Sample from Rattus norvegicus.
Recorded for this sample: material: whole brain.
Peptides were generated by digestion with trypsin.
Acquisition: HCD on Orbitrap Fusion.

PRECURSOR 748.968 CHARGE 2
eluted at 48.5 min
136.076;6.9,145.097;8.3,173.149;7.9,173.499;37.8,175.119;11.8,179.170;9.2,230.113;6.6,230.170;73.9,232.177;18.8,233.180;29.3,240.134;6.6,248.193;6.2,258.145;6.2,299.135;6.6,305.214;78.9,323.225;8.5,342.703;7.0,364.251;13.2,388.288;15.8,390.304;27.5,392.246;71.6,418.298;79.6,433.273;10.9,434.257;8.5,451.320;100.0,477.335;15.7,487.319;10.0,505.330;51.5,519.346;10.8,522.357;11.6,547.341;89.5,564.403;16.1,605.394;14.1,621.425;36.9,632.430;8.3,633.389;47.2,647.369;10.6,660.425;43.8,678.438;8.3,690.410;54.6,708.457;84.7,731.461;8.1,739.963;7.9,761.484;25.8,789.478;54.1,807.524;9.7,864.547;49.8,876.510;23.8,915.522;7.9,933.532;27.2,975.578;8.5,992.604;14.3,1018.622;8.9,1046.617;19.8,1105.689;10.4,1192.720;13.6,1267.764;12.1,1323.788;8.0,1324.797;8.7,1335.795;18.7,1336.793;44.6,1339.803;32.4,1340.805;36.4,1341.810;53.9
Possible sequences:
1. (+304.21)-SLQGVSGLK(+304.21) 99%
Calculated mass: 1495.9219 Da | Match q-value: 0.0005 | Protein's organism: Rattus norvegicus
Peak identities: 240.134 -> internal-SGL-H2O, 258.145 -> internal-SGL, 305.214 -> intact tag, 364.251 -> a1, 392.246 -> b1, 451.320 -> y1, 477.335 -> a2, 487.319 -> b2-H2O, 505.330 -> b2, 564.403 -> y2, 605.394 -> a3, 621.425 -> y3, 633.389 -> b3, 690.410 -> b4, 708.457 -> y4, 739.963 -> prec-H2O^2, 761.484 -> a5, 789.478 -> b5, 807.524 -> y5, 864.547 -> y6, 876.510 -> b6, 915.522 -> b7-H2O, 933.532 -> b7, 975.578 -> y7-NH3, 992.604 -> y7, 1018.622 -> a8, 1046.617 -> b8, 1105.689 -> y8